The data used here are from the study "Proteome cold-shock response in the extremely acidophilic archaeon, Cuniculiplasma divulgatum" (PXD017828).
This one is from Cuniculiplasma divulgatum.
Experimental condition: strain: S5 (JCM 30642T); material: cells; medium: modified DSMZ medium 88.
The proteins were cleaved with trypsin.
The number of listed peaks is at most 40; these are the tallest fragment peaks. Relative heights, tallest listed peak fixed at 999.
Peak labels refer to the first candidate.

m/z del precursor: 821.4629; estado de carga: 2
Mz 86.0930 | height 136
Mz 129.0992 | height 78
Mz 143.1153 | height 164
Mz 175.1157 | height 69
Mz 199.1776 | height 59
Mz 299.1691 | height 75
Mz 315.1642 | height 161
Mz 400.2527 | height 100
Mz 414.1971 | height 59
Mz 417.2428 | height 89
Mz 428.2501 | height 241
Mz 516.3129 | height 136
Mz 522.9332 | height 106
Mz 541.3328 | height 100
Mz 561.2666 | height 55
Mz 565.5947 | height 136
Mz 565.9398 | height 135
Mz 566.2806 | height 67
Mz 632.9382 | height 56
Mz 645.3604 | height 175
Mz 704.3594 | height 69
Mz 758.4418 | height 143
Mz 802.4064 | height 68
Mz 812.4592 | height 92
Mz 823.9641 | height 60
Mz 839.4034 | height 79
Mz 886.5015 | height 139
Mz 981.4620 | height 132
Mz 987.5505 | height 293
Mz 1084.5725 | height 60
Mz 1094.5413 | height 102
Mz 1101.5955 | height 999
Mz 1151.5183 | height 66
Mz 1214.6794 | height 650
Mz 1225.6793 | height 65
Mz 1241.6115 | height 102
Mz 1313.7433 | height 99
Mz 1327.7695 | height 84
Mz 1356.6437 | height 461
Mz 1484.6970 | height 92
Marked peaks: 175.12 = y1+ +R; 417.24 = y3+ +LE; 516.31 = y4+ +V; 645.36 = y5+ +E; 758.44 = y6+ +I; 886.50 = y7+ +Q; 987.55 = y8+ +T; 1101.60 = y9+ +N; 1214.68 = y10+ +L; 1327.77 = y11+ +L; 315.16 = b3+ +ISN; 428.25 = b4+ +L; 541.33 = b5+ +L; 1225.68 = b11+; 1084.57 = y9-NH3+; 400.25 = a4+; 812.46 = parent-H2O++
Best candidate: ISNLLNTQIEVLER - 99%
PTMs: none
Chemical formula: C71H124N20O24
Monoisotopic mass: 1640.9097 Da
Explained intensity: 59%
Cleavages seen: 10 of 13
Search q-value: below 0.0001
From protein: Vitamin B12-dependent ribonucleotide reductase (CPM_1941, A0A1N5WV52)
Location: 173-186
Protein's organism: Cuniculiplasma divulgatum
Observed mass: 1640.911 Da
Residues the ladder does not order: I1-N3, L12-E13